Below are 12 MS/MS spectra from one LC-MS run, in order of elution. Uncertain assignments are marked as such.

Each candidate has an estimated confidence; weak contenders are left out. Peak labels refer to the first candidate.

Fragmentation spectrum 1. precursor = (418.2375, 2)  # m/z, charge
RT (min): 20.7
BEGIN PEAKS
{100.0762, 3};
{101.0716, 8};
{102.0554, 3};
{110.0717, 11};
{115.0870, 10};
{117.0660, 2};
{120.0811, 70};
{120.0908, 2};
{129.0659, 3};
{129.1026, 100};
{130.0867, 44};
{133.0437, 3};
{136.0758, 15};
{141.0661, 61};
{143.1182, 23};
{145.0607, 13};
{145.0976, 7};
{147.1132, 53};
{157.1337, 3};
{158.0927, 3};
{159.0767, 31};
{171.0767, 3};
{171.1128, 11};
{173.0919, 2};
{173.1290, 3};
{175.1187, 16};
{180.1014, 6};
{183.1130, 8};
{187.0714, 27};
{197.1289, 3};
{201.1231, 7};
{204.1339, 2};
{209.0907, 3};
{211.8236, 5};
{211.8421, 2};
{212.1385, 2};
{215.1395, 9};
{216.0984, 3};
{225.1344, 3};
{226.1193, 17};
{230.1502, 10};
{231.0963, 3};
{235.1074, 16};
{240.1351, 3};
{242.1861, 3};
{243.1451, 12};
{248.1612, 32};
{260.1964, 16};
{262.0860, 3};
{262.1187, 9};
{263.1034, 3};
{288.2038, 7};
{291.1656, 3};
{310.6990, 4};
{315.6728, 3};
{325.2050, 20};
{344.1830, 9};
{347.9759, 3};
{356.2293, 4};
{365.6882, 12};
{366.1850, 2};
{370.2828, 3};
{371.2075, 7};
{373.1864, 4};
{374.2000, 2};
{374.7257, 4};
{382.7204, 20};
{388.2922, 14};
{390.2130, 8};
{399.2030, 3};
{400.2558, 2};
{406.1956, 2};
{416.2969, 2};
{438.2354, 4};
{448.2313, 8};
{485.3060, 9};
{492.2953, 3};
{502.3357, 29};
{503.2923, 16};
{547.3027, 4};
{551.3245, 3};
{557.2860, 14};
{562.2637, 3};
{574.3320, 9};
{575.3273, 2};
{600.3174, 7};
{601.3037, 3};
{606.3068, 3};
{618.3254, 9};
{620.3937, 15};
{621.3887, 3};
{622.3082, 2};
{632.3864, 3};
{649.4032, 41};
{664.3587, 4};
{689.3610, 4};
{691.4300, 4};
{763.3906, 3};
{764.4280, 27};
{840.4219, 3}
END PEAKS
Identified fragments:
mz,ion
147.1132,y1+ +K
260.1964,y2+ +L
388.2922,y3+ +K
502.3357,y4+ +N
649.4032,y5+ +F
325.2050,y5++
764.4280,y6+ +D
382.7204,y6++
187.0714,b2+ +AD
689.3610,b6+
129.1026,y1-H2O+
130.0867,y1-NH3+
242.1861,y2-H2O+
370.2828,y3-H2O+
485.3060,y4-NH3+
159.0767,a2+
356.2293,internal NKL
390.2130,internal FNK
120.0811,imm. F
ID: ADFNKLK
ID confidence: fairly confident

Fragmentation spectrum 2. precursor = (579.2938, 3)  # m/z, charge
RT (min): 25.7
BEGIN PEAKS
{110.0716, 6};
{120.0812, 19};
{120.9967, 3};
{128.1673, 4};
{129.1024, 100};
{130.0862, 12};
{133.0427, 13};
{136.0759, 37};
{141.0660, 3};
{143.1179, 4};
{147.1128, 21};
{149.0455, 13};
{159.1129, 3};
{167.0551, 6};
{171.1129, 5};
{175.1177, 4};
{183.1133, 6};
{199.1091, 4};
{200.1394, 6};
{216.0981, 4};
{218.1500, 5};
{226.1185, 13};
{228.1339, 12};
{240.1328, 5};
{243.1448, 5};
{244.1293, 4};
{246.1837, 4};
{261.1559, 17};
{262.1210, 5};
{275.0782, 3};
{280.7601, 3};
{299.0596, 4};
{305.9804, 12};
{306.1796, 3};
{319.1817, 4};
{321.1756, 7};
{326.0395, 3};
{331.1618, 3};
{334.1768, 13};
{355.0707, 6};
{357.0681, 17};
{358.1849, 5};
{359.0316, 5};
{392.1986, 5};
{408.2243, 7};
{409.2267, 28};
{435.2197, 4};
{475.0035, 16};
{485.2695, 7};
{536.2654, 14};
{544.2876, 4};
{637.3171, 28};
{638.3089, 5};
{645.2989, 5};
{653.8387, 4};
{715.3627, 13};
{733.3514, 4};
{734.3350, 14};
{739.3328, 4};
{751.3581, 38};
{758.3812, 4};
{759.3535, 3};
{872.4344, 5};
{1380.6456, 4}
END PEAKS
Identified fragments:
mz,ion
147.1128,y1+ +K
321.1756,y3+ +SS
435.2197,y4+ +N
536.2654,y5+ +T
637.3171,y6+ +T
751.3581,y7+ +N
1380.6456,y12+
228.1339,b2+ +IN
485.2695,b4+ +KE
758.3812,b6+ +IC[Carbamidomethyl]
872.4344,b7+ +N
129.1024,y1-H2O+
130.0862,y1-NH3+
733.3514,y7-H2O+
734.3350,y7-NH3+
200.1394,a2+
133.0427,imm. C(cam)
ID: INKEIC[Carbamidomethyl]NLNTTNSSK
ID confidence: confident

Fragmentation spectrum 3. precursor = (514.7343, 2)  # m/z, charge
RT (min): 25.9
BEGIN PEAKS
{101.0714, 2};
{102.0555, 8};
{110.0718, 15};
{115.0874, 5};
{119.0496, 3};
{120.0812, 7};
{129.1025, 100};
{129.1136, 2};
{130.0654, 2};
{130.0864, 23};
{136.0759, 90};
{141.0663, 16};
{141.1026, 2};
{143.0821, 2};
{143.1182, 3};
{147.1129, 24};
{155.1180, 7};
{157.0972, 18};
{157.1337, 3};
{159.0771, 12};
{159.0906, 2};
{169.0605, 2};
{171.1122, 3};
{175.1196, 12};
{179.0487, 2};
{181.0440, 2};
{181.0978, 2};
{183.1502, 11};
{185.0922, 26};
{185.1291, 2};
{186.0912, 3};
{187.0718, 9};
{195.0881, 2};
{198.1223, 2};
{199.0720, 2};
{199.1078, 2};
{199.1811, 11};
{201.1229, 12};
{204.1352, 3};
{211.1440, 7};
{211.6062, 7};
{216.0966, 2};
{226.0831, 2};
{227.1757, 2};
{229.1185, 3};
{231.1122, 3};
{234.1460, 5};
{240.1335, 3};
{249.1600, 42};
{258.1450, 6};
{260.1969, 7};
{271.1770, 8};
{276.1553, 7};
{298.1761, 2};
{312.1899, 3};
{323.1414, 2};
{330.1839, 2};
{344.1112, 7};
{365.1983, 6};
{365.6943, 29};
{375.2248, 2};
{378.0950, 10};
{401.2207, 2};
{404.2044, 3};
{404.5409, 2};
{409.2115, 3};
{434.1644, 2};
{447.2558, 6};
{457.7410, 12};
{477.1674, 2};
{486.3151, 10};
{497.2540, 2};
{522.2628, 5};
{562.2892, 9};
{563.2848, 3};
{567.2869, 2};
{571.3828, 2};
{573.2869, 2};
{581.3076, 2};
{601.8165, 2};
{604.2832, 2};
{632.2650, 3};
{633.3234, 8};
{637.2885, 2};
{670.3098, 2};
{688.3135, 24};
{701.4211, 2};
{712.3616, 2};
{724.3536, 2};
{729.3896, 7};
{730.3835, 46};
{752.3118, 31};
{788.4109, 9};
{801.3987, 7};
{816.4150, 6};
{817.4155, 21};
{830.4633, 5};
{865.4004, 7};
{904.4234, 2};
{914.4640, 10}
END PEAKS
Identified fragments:
mz,ion
147.1129,y1+ +K
276.1553,y2+ +E
375.2248,y3+ +V
522.2628,y4+ +M[Oxidation]
637.2885,y5+ +D
752.3118,y6+ +D
865.4004,y7+ +I
129.1025,y1-H2O+
130.0864,y1-NH3+
258.1450,y2-H2O+
573.2869,y5-CH4SO+
688.3135,y6-CH4SO+
801.3987,y7-CH4SO+
249.1600,a2+
378.0950,internal DDM[Oxidation]
477.1674,internal DDM[Oxidation]V
102.0555,imm. E
136.0759,imm. Y
ID: YIDDM[Oxidation]VEK
ID confidence: confident

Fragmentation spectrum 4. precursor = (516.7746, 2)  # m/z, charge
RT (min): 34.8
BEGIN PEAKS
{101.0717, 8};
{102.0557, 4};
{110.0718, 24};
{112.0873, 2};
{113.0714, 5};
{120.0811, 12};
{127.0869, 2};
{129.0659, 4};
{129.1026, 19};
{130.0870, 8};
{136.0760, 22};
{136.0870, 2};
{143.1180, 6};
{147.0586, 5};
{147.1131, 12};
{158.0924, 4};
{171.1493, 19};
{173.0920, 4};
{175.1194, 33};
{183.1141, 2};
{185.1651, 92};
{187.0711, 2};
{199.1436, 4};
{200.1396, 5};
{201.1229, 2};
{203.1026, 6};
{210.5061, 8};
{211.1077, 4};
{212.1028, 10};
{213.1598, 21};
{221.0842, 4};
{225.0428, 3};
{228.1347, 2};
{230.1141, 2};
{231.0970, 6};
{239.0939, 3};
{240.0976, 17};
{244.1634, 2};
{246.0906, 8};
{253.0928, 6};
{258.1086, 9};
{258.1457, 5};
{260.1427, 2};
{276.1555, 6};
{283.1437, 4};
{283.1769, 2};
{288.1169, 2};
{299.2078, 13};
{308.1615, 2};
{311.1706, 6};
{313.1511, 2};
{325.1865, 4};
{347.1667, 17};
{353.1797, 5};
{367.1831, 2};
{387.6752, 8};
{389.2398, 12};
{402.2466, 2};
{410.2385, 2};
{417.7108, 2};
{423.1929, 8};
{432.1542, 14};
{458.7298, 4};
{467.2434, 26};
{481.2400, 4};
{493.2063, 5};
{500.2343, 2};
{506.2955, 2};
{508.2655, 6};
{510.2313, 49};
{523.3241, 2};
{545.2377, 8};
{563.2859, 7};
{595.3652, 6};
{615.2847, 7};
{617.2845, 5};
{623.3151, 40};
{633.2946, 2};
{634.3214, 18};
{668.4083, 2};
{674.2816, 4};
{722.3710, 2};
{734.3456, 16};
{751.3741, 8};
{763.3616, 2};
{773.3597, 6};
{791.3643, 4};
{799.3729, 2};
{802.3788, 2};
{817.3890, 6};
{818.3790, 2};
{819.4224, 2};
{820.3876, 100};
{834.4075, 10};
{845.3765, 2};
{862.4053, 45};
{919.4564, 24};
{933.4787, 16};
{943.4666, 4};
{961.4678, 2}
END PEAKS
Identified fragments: no assignments
ID: no reliable match

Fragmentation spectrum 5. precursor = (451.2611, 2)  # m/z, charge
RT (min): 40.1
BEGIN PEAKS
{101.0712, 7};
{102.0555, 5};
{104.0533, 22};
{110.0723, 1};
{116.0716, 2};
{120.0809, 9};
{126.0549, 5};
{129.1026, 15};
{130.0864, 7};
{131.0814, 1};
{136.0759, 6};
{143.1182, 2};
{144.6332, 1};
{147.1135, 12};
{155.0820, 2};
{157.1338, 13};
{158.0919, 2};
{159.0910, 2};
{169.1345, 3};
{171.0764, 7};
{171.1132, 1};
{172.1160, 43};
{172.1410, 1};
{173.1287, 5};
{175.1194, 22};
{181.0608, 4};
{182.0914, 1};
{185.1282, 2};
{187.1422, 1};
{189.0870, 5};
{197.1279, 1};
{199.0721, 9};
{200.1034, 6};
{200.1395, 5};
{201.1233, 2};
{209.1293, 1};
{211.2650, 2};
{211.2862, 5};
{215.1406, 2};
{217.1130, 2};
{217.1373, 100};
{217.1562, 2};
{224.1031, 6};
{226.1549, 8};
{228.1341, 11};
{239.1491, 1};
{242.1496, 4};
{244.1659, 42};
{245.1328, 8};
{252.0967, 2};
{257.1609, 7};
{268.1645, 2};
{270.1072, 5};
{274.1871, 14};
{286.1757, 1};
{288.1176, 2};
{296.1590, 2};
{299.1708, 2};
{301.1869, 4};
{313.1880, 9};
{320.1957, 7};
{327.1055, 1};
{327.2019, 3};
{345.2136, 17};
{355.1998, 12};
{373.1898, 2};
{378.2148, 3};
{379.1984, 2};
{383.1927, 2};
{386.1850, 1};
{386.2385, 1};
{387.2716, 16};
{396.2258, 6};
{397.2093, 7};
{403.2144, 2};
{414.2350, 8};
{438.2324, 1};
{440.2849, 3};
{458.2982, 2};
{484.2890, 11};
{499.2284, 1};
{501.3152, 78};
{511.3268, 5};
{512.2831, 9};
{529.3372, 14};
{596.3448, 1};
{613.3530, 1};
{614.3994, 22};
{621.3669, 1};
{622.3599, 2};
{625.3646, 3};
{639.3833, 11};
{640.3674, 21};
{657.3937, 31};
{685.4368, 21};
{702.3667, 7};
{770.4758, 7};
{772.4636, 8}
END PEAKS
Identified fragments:
mz,ion
147.1135,y1+ +K
244.1659,y2+ +P
345.2136,y3+ +T
458.2982,y4+ +L
529.3372,y5+ +A
657.3937,y6+ +Q
770.4758,y7+ +I
245.1328,b2+ +MI
373.1898,b3+ +Q
129.1026,y1-H2O+
130.0864,y1-NH3+
226.1549,y2-H2O+
327.2019,y3-H2O+
440.2849,y4-H2O+
511.3268,y5-H2O+
639.3833,y6-H2O+
640.3674,y6-NH3+
320.1957,y6-H2O++
217.1373,a2+
268.1645,internal ALT-H2O
286.1757,internal ALT
313.1880,internal IQA
414.2350,internal QALT
101.0712,imm. Q
104.0533,imm. M
ID: MIQALTPK
ID confidence: confident

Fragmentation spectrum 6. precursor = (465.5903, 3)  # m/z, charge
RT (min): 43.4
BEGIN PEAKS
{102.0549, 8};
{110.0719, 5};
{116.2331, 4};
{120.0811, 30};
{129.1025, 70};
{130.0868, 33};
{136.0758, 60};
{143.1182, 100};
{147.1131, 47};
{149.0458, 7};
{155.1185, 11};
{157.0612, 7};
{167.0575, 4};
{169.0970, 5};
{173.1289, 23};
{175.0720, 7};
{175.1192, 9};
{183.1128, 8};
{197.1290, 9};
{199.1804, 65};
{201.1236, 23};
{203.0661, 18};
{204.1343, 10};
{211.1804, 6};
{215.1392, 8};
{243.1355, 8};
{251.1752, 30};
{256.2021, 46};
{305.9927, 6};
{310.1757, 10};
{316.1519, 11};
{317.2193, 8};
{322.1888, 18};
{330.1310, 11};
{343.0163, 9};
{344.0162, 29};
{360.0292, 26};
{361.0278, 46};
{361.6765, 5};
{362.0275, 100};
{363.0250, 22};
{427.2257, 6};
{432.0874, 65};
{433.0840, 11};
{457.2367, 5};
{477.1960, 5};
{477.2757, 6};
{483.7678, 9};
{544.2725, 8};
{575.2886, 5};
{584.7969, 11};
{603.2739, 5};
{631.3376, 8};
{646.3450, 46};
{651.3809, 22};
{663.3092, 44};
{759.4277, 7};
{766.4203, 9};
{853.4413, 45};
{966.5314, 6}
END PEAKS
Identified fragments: no assignments
ID: not identified

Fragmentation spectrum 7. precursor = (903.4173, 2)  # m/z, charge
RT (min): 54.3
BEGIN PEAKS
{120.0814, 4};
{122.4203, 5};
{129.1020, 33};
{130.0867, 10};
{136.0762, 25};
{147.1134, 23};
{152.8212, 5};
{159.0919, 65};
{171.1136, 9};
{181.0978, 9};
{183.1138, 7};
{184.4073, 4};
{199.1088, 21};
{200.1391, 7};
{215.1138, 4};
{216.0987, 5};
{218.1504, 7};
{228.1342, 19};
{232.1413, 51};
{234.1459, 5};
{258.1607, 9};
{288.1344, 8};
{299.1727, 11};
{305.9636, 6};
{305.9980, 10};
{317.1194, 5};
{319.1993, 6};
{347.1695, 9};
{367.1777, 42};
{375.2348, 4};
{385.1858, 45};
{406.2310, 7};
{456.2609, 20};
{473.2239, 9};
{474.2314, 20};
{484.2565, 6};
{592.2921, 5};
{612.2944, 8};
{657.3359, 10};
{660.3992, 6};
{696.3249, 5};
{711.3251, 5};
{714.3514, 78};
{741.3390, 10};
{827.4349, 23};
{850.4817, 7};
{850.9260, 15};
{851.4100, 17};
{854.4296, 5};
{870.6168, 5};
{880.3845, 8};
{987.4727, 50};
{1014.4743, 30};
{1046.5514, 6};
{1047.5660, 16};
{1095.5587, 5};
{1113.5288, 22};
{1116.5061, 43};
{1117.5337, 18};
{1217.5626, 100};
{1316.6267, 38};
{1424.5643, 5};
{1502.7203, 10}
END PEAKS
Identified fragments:
mz,ion
147.1134,y1+ +K
234.1459,y2+ +S
612.2944,y5+ +NTY
741.3390,y6+ +E
854.4296,y7+ +I
1014.4743,y8+ +C[Carbamidomethyl]
1113.5288,y9+ +V
228.1342,b2+ +LN
129.1020,y1-H2O+
130.0867,y1-NH3+
200.1391,a2+
136.0762,imm. Y
ID: LNTNSYVC[Carbamidomethyl]IENTYSK
ID confidence: fairly confident

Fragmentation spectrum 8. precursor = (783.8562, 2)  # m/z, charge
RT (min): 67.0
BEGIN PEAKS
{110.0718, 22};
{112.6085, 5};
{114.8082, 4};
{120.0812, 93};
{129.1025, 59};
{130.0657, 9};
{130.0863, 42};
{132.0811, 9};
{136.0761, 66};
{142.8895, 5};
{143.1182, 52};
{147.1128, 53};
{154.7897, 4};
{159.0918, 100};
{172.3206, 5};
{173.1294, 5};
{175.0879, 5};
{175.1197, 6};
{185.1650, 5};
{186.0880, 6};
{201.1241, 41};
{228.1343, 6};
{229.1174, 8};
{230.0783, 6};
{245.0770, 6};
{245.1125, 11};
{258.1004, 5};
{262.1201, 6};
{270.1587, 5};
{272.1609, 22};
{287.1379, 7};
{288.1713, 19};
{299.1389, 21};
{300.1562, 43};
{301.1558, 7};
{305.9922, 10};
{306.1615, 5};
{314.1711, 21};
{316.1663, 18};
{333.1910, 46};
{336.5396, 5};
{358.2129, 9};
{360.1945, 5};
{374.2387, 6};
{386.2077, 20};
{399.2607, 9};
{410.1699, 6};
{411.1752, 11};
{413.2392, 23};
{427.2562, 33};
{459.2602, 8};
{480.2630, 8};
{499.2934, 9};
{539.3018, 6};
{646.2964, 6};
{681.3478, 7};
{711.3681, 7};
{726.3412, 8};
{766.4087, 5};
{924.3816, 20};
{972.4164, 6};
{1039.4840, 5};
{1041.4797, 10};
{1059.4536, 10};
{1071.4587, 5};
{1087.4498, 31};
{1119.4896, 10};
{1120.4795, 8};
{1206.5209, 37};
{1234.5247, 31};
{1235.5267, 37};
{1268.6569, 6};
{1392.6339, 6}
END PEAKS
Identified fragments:
mz,ion
147.1128,y1+ +K
333.1910,y2+ +W
480.2630,y3+ +F
726.3412,y10++
230.0783,b2+ +DN
646.2964,b5+ +PYR
924.3816,b7+ +DY
1087.4498,b8+ +Y
1234.5247,b9+ +F
129.1025,y1-H2O+
130.0863,y1-NH3+
316.1663,y2-NH3+
299.1389,a3+
1059.4536,a8+
1206.5209,a9+
120.0812,imm. F
136.0761,imm. Y
159.0918,imm. W
1235.5267,b9+ isotope
ID: DNPYRDYYFWK
ID confidence: fairly confident

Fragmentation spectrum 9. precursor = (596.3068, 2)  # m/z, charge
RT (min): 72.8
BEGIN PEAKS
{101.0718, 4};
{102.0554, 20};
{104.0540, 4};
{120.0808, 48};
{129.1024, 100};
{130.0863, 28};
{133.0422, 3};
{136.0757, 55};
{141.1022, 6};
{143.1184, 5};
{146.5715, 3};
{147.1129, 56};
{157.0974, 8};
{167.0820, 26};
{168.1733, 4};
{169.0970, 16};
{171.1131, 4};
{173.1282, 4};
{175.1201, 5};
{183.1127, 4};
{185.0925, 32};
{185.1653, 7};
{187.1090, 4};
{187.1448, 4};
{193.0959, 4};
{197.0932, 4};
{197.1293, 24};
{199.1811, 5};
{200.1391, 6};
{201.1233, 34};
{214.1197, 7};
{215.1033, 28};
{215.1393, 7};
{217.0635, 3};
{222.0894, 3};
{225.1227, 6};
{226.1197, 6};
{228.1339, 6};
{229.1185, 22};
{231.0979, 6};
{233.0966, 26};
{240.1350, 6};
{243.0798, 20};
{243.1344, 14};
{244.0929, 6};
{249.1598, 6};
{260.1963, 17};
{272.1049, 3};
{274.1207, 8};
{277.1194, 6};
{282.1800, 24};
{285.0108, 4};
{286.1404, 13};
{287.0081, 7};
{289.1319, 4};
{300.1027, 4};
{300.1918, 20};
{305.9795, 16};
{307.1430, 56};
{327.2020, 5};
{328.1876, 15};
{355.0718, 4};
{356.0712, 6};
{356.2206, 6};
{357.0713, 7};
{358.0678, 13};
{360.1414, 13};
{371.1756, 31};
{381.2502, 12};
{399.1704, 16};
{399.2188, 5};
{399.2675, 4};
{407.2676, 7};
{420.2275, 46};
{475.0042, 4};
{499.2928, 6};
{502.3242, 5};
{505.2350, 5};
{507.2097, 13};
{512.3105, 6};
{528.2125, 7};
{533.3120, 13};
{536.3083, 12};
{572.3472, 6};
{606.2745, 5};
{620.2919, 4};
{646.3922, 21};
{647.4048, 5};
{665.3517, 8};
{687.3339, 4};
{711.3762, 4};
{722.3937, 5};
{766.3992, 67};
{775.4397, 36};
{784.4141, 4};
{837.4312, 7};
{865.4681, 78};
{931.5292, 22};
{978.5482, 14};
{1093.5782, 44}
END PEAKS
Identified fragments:
mz,ion
147.1129,y1+ +K
307.1430,y2+ +C[Carbamidomethyl]
420.2275,y3+ +I
533.3120,y4+ +I
646.3922,y5+ +L
775.4397,y6+ +E
931.5292,y8+ +GV
129.1024,y1-H2O+
130.0863,y1-NH3+
289.1319,y2-H2O+
243.0798,b2-H2O+
300.1027,b3-H2O+
399.1704,b4-H2O+
528.2125,b5-H2O+
102.0554,a1+
233.0966,a2+
286.1404,internal GVE
356.2206,internal ELI
104.0540,imm. M
133.0422,imm. C(cam)
ID: EMGVELIIC[Carbamidomethyl]K
ID confidence: confident

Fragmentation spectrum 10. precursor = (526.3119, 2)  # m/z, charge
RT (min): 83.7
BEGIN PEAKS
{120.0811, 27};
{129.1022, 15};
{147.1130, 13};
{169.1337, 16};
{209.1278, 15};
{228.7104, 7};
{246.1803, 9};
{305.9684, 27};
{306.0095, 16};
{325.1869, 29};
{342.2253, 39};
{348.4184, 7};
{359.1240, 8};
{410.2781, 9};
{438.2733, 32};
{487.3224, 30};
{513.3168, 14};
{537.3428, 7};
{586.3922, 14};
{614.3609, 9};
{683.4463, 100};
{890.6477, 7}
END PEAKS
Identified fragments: no assignments
ID: no peptide assigned

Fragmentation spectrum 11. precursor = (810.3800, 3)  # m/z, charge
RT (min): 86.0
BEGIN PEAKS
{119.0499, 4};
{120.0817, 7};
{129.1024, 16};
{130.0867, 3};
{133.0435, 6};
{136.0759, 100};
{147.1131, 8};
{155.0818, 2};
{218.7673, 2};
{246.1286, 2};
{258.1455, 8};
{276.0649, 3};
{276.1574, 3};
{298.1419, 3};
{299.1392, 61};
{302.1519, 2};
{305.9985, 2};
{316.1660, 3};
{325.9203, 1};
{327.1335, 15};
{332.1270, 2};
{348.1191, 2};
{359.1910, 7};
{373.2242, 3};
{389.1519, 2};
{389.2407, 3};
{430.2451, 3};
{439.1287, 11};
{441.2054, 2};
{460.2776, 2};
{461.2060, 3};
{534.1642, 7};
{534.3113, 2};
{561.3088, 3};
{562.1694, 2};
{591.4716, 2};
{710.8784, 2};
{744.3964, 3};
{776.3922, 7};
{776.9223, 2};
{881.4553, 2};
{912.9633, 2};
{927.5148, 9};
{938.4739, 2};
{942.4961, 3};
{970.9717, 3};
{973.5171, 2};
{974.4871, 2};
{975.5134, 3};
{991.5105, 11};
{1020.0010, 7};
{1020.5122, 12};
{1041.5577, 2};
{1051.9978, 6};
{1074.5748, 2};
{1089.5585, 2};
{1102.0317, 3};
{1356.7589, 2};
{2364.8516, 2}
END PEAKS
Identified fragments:
mz,ion
147.1131,y1+ +K
276.1574,y2+ +E
389.2407,y3+ +I
460.2776,y4+ +A
991.5105,y9+
710.8784,y13++
776.3922,y14++ +M
912.9633,y16++ +C[Carbamidomethyl]I
1051.9978,y18++ +YD
327.1335,b2+ +YY
129.1024,y1-H2O+
130.0867,y1-NH3+
258.1455,y2-H2O+
927.5148,y9-CH4SO+
973.5171,y9-H2O+
974.4871,y9-NH3+
1356.7589,y13-CH4SO+
744.3964,y14-CH4SO++
1020.0010,y18-CH4SO++
299.1392,a2+
155.0818,internal GP
276.0649,internal DC[Carbamidomethyl]
302.1519,internal IMG
332.1270,internal PSM[Oxidation]
373.2242,internal PFK
389.1519,internal DC[Carbamidomethyl]I
430.2451,internal GPFK
439.1287,internal YDC[Carbamidomethyl]
120.0817,imm. F
133.0435,imm. C(cam)
136.0759,imm. Y
ID: YYYDC[Carbamidomethyl]IMGPFKPSM[Oxidation]VTAIEK
ID confidence: fairly confident

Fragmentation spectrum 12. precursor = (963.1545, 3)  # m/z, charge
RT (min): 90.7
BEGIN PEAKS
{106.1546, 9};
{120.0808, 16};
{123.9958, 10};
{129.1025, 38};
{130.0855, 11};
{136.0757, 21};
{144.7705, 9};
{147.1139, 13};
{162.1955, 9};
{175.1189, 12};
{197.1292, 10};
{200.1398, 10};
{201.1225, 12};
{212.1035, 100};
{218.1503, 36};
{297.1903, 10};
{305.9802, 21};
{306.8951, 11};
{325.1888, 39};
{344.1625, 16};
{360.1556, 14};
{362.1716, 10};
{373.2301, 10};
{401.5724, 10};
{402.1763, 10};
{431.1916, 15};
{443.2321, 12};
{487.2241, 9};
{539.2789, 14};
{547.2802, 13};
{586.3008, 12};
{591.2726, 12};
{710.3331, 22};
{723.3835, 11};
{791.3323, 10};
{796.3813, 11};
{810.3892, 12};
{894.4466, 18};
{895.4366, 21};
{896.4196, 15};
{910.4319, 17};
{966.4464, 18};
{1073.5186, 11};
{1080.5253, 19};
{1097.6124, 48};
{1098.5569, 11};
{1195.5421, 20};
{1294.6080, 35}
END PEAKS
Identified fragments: no assignments
ID: no peptide assigned

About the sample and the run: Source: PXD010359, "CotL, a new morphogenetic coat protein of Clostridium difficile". Biological source: Clostridioides difficile 630. Sample conditions: strain: 630; material: spores; extract: total spore proteins, urea 8 M. Enzyme: trypsin. How were the spectra acquired? On Q Exactive HF, using HCD.